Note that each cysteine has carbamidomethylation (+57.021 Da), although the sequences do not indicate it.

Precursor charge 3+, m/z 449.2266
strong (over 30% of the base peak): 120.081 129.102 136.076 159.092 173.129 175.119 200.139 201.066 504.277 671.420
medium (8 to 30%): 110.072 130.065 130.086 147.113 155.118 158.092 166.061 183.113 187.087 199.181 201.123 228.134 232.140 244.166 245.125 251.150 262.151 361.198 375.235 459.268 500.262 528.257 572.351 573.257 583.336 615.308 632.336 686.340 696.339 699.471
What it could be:
  IHGGYWQELSR | confident
Modifications: none
Monoisotopic mass: 1344.6575 Da
Intensity explained: 34%
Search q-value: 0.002
Measured neutral mass: 1344.658 Da
Stretches of unproven order: I1-H2, G3-Y5
Fragment matches: y1 175.119, y2 262.151, y3 375.235, y4 504.277, y5 632.336, b2 251.150, b5 528.257, y1-NH3 158.092, y2-NH3 245.125, y5-NH3 615.308, a5 500.262, H immonium 110.072, Y immonium 136.076, W immonium 159.092

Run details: Organisms in this study: Spodoptera frugiperda and Trichoplusia ni. The digest was prepared with trypsin. Note that fragments of known charge are reported as if singly charged.